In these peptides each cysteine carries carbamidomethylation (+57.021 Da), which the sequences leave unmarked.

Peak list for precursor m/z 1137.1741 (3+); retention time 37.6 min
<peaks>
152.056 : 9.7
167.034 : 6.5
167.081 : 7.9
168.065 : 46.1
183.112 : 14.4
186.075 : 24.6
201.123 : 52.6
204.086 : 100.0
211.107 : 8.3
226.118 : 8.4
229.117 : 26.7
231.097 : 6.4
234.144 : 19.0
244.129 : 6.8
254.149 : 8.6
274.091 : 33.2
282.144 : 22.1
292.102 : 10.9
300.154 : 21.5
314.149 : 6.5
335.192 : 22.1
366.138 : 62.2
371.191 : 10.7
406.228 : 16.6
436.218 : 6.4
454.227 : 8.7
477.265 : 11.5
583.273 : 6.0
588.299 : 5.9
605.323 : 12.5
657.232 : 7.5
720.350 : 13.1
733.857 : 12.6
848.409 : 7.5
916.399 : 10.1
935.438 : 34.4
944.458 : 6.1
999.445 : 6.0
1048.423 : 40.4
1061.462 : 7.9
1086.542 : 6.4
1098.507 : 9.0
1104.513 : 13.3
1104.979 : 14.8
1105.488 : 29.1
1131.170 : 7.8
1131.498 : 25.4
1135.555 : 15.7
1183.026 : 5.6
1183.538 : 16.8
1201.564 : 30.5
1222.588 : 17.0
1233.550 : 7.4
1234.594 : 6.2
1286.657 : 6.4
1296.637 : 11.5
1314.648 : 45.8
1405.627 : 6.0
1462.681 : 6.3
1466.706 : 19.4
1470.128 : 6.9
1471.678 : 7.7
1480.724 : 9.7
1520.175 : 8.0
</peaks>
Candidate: EVAATEEDVTRLPS(+79.97)PTS(+79.97)PFSSLSQDQAATSK (prob. 85%) or EVAATEEDVTRLPS(+79.97)PT(+79.97)SPFSSLSQDQAATSK (prob. 10%)
Elemental formula: C137H223N37O60P2 | Monoisotopic mass: 3408.5011 Da | Precursor error: -0.2 ppm | Cleavages seen: 19 of 30 | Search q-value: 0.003 | Observed mass: 3408.500 Da | Order not shown by the fragments: E1-V2, T5-V9, P13-S14, P15-S17, P18-F19, S21-L22, S30-K31
Ions assigned (best match): {"234.144": "y2", "335.192": "y3", "406.228": "y4", "477.265": "y5", "605.323": "y6", "720.350": "y7", "848.409": "y8", "935.438": "y9", "1135.555": "y11", "1222.588": "y12", "1466.706": "y14", "733.857": "y14++", "916.399": "y17++", "1048.423": "y19++", "1104.979": "y20++", "1183.026": "y21++", "1233.550": "y22++", "229.117": "b2", "300.154": "b3", "371.191": "b4", "1201.564": "b11", "1314.648": "b12", "588.299": "y6-NH3", "999.445": "y19-H3PO4++", "211.107": "b2-H2O", "282.144": "b3-H2O", "454.227": "b5-H2O", "583.273": "b6-H2O", "1296.637": "b12-H2O", "1480.724": "b14-H3PO4", "201.123": "a2", "1286.657": "a12", "1104.513": "precursor-H3PO4+++", "1131.170": "precursor-H2O+++", "1131.498": "precursor-NH3+++", "226.118": "int. AAT-H2O", "231.097": "int. TE", "244.129": "int. AAT", "1105.488": "y20++ iso1"}

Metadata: The sample was digested using trypsin. MS/MS fragmentation: HCD.